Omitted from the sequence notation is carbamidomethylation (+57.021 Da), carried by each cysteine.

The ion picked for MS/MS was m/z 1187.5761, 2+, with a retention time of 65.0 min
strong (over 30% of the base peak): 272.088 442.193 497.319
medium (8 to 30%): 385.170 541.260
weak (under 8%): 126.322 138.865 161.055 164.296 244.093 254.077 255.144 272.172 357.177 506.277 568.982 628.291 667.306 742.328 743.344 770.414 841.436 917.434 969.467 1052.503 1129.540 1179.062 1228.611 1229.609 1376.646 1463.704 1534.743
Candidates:
1. (fo)-DQIGVSGGVASFVCQATGDPKPR [high, 90%]
Modifications: formylation on the N-terminus | Calculated monoisotopic mass: 2373.1383 Da | Mass error: -0.3 ppm | Intensity explained: 83% | Bonds covered: 11 of 22 | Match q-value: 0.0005
Marked peaks:
y4 497.319
b4 442.193
b2 272.088
b3 385.170
b5 541.260
y10 1129.540
b8 742.328
b6 628.291
a3 357.177
y2 272.172
b2-H2O 254.077
y2-NH3 255.144
y11 M+1 1229.609
b7-H2O 667.306
y11 1228.611
prec-NH3++ 1179.062
a2 244.093
y7 770.414

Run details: Organisms in this study: Mus musculus and Rattus norvegicus. Experimental condition: genotype: T178B knockdown (shRNA); treatment: affinity purification with anti-PTPRS; method: Q Exactive HF-X, HCD top25. Digestion enzyme: trypsin.